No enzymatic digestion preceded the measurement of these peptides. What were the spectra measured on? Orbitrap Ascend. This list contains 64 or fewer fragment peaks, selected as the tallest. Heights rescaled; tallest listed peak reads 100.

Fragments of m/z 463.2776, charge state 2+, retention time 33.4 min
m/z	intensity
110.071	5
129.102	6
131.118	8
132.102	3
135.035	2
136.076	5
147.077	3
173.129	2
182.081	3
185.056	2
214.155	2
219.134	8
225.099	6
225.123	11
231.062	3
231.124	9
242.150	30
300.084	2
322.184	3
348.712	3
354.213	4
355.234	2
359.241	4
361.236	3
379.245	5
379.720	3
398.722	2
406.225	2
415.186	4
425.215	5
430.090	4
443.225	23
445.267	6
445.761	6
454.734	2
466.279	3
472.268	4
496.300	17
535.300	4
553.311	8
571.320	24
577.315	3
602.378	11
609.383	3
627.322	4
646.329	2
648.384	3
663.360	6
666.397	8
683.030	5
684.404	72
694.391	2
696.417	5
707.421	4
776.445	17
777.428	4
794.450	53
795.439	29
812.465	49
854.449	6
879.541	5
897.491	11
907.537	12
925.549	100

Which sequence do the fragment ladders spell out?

The 2+ precursor ion, m/z 463.2776, has neutral mass 924.541 Da.

y-ion series, C-terminus onward, starting at 19.018 (water plus a proton):
y1 132.102: +113.084 = L/I
y2 219.134: +87.032 = S
y4 443.225: +224.091 = possibly H + S (order not shown)
y5 571.320: +128.095 = K
y6 684.404: +113.084 = L/I
y7 812.465: +128.061 = Q
Interval from the last y ion to the full peptide (MH+): 113.08 = L/I

From the N-terminus, the b series, with one proton (1.007) as its origin:
b2 242.150: +241.143 = possibly L/I + Q (order not shown)
b3 355.234: +113.084 = L/I
b ion 707.421: +352.187 = a gap (residues unknown)
b ion 794.450: +87.029 = S
Beyond the last b ion, up to the whole peptide (MH+, less water): 113.09 = L/I

Combined: LQLK(224.091 Da)SL. These steps give only the mass of each gap. Leu and Ile weigh the same, so both are written L.

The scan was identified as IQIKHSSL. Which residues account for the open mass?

The gap of 224.091 is HS, calculated 224.091.
Calculated mass 924.539 Da; observed 924.541 Da.

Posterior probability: 99%
Ions assigned: 110.071 H immonium | 132.102 y1 | 214.155 a2 | 219.134 y2 | 225.099 internal-HS | 225.123 b2-NH3 | 242.150 b2 | 354.213 b6++ | 355.234 b3 | 379.245 internal-IKH | 425.215 y4-H2O | 443.225 y4 | 466.279 internal-IKHS | 553.311 y5-H2O | 571.320 y5 | 602.378 b5-H2O | 666.397 y6-H2O | 684.404 y6 | 707.421 b6 | 776.445 b7-H2O | 777.428 b7-NH3 | 794.450 b7 | 795.439 y7-NH3 | 812.465 y7 | 925.549 precursor